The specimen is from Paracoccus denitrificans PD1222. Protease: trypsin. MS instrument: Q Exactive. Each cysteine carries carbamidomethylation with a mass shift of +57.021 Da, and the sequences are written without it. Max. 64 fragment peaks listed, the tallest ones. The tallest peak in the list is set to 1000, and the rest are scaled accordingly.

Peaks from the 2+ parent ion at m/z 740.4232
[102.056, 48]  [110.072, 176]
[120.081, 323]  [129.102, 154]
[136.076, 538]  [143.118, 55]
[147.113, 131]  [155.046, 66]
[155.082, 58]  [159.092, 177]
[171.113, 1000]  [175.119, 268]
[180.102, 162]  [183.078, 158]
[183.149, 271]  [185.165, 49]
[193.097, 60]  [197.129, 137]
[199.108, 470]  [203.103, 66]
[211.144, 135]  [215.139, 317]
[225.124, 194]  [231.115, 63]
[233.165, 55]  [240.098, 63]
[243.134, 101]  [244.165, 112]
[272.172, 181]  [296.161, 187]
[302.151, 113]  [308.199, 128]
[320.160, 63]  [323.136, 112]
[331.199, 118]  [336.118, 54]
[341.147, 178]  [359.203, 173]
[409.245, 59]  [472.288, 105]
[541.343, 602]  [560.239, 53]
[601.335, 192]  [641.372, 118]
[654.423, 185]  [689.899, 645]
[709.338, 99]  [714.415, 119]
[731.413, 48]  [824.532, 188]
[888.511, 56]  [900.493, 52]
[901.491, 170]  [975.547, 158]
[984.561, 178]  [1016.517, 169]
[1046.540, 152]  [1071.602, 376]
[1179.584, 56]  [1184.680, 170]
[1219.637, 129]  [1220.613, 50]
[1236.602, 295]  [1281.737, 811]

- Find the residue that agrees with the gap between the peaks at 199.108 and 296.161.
  Observed 97.053, residue mass 97.053, matched to proline (P).

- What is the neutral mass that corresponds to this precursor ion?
  (m/z − 1.00728) × 2 = 1478.832 Da.

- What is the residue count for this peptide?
  The peptide has 14 residues.

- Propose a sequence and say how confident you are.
  TPPLSCGLLPGVLR
How sure: very high

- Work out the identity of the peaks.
  internal-PG 155.08 | a2 171.11 | y1 175.12 | internal-PL-CO 183.15 | b2 199.11 | internal-PL 211.14 | b3 296.16 | internal-PPL 308.20 | b4 409.25 | y5 541.34 | y12 2+ 641.37 | y13 2+ 689.90 | prec-H2O 2+ 731.41 | y8 824.53 | y9 984.56 | y10 1071.60 | y11 1184.68 | y12 1281.74
Likely also present: ELGYDWIELSPR (2+, m/z 739.37): b2 243.13 | y2 272.17 | y3 359.20 | y4 472.29 | y5 601.34 | y6 714.42 | y7 900.49